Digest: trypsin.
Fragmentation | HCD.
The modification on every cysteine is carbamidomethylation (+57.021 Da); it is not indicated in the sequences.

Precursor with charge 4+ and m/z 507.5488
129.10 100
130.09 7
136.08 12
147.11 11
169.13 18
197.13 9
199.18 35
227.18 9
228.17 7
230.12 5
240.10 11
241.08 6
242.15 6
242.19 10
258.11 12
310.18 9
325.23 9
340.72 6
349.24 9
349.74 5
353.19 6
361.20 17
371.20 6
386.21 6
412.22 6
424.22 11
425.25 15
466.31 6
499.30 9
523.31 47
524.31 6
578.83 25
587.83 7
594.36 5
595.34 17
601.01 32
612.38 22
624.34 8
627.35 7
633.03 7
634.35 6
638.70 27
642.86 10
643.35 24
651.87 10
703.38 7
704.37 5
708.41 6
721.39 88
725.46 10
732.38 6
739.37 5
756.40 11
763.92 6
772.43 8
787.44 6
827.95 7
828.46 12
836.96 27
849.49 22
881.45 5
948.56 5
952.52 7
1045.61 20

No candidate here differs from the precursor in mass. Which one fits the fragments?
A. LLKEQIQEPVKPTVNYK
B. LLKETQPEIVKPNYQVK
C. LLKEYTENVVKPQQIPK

Pick A, LLKEQIQEPVKPTVNYK.

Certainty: confident, 99%
Ion assignments: 129.10 y1-H2O; 130.09 y1-NH3; 136.08 Y immonium; 147.11 y1; 169.13 b3-H2O²⁺; 197.13 internal PV; 199.18 a2; 227.18 b2; 228.17 internal VK; 230.12 internal EQ-CO; 240.10 internal EQ-H2O; 242.15 internal QI; 242.19 internal LK; 258.11 internal EQ; 310.18 y2; 325.23 internal PVK; 353.19 internal EQI-H2O; 361.20 y6²⁺; 371.20 internal EQI; 386.21 internal KEQ; 412.22 internal PTVN; 424.22 y3; 425.25 y7²⁺; 466.31 b4-H2O; 523.31 y9²⁺; 578.83 y10-H2O²⁺; 587.83 y10²⁺; 594.36 b5-H2O; 601.01 y15³⁺; 612.38 b5; 624.34 y5; 638.70 y16³⁺; 642.86 y11-H2O²⁺; 643.35 y11-NH3²⁺; 651.87 y11²⁺; 703.38 y6-H2O; 704.37 y6-NH3; 708.41 y12²⁺; 721.39 y6; 725.46 b6; 763.92 y13-NH3²⁺; 772.43 y13²⁺; 827.95 y14-H2O²⁺; 828.46 y14-H2O²⁺ 13C; 836.96 y14²⁺; 849.49 y7; 948.56 y8; 1045.61 y9